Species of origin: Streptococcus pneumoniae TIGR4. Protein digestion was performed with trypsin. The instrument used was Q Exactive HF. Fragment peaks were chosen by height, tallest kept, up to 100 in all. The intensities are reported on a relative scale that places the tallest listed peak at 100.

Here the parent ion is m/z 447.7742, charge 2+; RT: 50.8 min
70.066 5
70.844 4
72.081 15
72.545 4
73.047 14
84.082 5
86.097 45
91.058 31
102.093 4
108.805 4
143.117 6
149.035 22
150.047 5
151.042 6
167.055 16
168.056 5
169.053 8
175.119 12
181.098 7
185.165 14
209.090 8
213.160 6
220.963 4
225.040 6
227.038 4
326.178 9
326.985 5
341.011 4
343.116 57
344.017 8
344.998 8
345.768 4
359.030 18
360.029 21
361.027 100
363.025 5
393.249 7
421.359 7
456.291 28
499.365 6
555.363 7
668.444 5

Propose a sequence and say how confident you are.
EPLVLPAR (99%)

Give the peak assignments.
86.10,L/I immonium
456.29,y4
72.08,V immonium
175.12,y1
326.18,y3-NH3
209.09,b2-H2O
555.36,y5
70.07,P immonium
668.44,y6

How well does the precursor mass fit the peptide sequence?
The theoretical value, m/z 447.7740, yields a relative error of +0.4 ppm.

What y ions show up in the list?
y1, y4, y5 and y6.